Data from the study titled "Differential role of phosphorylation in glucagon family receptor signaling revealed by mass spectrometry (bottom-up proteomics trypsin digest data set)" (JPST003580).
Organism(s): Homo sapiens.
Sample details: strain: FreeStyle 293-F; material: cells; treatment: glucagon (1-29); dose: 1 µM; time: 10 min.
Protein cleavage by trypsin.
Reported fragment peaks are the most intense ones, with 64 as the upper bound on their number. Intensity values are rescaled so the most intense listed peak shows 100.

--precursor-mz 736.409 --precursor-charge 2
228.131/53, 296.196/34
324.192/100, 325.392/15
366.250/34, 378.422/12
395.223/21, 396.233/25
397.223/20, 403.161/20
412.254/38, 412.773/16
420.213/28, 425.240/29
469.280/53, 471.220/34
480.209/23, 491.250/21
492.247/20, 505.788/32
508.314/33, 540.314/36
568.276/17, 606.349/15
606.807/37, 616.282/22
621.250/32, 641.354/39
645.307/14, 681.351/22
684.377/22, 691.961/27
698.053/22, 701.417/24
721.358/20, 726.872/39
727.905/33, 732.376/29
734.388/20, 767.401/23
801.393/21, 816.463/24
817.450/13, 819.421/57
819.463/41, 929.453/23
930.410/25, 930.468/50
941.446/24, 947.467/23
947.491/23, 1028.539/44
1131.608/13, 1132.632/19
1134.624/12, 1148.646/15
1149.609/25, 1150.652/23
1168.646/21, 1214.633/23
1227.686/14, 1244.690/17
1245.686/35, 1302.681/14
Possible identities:
1. QVLALQSQLAD(cam)TK (prob. 70%)
Precursor neutral mass: 1470.803 Da
Peak assignments:
228.131/53 "b2", 296.196/34 "n/a"
324.192/100 "b3-NH3", 325.392/15 "n/a"
366.250/34 "n/a", 378.422/12 "n/a"
395.223/21 "b4-NH3", 396.233/25 "n/a"
397.223/20 "n/a", 403.161/20 "n/a"
412.254/38 "b4", 412.773/16 "n/a"
420.213/28 "y3", 425.240/29 "n/a"
469.280/53 "n/a", 471.220/34 "n/a"
480.209/23 "n/a", 491.250/21 "y4"
492.247/20 "n/a", 505.788/32 "n/a"
508.314/33 "b5-NH3", 540.314/36 "n/a"
568.276/17 "n/a", 606.349/15 "n/a"
606.807/37 "n/a", 616.282/22 "n/a"
621.250/32 "n/a", 641.354/39 "n/a"
645.307/14 "n/a", 681.351/22 "n/a"
684.377/22 "n/a", 691.961/27 "n/a"
698.053/22 "n/a", 701.417/24 "n/a"
721.358/20 "n/a", 726.872/39 "n/a"
727.905/33 "precursor-NH3(2+)", 732.376/29 "y6"
734.388/20 "n/a", 767.401/23 "n/a"
801.393/21 "n/a", 816.463/24 "n/a"
817.450/13 "n/a", 819.421/57 "y7"
819.463/41 "n/a", 929.453/23 "y8-H2O"
930.410/25 "n/a", 930.468/50 "y8-NH3"
941.446/24 "n/a", 947.467/23 "n/a"
947.491/23 "y8", 1028.539/44 "n/a"
1131.608/13 "y10", 1132.632/19 "n/a"
1134.624/12 "n/a", 1148.646/15 "n/a"
1149.609/25 "n/a", 1150.652/23 "n/a"
1168.646/21 "n/a", 1214.633/23 "n/a"
1227.686/14 "n/a", 1244.690/17 "y11"
1245.686/35 "n/a", 1302.681/14 "n/a"